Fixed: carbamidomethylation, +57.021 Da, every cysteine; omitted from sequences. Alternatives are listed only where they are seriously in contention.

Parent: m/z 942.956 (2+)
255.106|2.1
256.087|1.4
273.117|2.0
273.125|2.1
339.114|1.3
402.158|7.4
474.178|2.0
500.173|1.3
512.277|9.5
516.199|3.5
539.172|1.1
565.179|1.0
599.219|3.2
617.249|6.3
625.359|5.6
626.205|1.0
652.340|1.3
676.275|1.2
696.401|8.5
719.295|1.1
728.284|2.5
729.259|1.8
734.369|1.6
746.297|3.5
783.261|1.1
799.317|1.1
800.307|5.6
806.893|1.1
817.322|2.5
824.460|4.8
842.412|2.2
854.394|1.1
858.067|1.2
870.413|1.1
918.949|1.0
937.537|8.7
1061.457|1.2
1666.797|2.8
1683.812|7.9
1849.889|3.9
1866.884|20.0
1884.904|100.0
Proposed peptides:
* NSAENTEAMLQAIEHVK: firm
Mods: none
Formula: C78H129N23O29S
Calculated mass: 1883.9047 Da
Explained intensity: 81%
Backbone bonds with an ion: 12 of 16
Annotated peaks:
512.277  y4
625.359  y5 +I
696.401  y6 +A
824.460  y7 +Q
937.537  y8 +L
806.893  y14^2
1683.812  y15 +A
842.412  y15^2
273.117  b3 +NSA
402.158  b4 +E
516.199  b5 +N
617.249  b6 +T
746.297  b7 +E
817.322  b8 +A
1061.457  b10 +ML
1666.797  y15-17
255.106  b3-18
256.087  b3-17
728.284  b7-18
729.259  b7-17
799.317  b8-18
800.307  b8-17
1884.904  prec
474.178  int(ENTE)

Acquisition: Digest: trypsin.